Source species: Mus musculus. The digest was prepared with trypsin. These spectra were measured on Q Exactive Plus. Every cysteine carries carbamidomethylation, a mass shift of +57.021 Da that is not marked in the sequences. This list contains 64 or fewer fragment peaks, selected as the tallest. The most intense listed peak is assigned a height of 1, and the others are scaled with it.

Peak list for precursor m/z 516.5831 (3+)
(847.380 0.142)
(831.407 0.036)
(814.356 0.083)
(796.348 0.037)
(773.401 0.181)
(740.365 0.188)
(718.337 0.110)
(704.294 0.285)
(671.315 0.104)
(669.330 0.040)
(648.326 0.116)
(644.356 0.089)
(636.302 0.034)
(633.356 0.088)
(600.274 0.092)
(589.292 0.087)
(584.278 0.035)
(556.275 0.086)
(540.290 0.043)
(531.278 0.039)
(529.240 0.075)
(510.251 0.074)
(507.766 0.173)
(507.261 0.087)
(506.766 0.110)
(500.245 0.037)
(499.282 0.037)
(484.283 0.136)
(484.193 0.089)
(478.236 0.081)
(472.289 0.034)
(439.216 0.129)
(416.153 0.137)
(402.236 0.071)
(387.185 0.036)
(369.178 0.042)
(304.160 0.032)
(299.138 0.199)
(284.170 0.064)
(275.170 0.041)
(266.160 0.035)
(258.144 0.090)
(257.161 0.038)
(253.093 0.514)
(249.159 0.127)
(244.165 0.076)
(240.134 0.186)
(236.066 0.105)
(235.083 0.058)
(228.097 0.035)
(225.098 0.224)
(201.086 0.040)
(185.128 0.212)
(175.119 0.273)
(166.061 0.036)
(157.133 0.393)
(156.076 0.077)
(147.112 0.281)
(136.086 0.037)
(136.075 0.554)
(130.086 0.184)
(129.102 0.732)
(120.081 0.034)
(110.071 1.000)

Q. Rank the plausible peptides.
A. DHYLAAHAEQQHK (prob. 0.99)

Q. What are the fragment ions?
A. 110.071 Imm-H; 129.102 y1-H2O; 130.086 y1-NH3; 136.075 Imm-Y; 147.112 y1; 157.133 int. LA-CO; 185.128 int. LA; 201.086 int. AE; 225.098 a2; 235.083 b2-H2O; 253.093 b2; 266.160 y2-H2O; 284.170 y2; 416.153 b3; 439.216 y7++; 478.236 y12+++; 510.251 y9++; 529.240 b4; 540.290 y4; 600.274 b5; 648.326 y11++; 669.330 y5; 671.315 b6; 740.365 y6